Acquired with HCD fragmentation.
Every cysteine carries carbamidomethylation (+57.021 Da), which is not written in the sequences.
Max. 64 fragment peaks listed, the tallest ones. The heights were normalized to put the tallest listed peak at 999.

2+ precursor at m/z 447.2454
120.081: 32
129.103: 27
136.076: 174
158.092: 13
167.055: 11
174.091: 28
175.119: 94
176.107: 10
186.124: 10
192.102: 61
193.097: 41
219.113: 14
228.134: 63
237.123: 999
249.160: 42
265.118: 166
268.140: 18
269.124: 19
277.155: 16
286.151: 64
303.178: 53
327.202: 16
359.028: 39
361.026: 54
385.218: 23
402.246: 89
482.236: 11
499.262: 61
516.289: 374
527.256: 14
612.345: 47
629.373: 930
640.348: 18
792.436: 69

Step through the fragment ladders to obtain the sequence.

The 2+ precursor ion, m/z 447.2454, has neutral mass 892.476 Da.

y series, read from the C-terminus, beginning at water plus a proton (19.018):
y1 175.119: +156.101 = R
y2 303.178: +128.059 = Q
y3 402.246: +99.068 = V
y4 516.289: +114.043 = N
y5 629.373: +113.084 = L/I
y6 792.436: +163.063 = Y
The last y ion falls 101.05 short of MH+, which corresponds to T

For the matched peptide, TYLNVQR, the calculated mass is 892.477 Da. The masses do not tell L from I, so that choice is not read from the ladders.

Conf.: 0.99
Fragment matches:
* 136.076 = Y immonium
* 158.092 = y1-NH3
* 175.119 = y1
* 228.134 = int(LN)
* 237.123 = a2
* 249.160 = int(YL-CO)
* 265.118 = b2
* 277.155 = int(YL)
* 286.151 = y2-NH3
* 303.178 = y2
* 327.202 = int(LNV)
* 385.218 = y3-NH3
* 402.246 = y3
* 499.262 = y4-NH3
* 516.289 = y4
* 612.345 = y5-NH3
* 629.373 = y5
* 792.436 = y6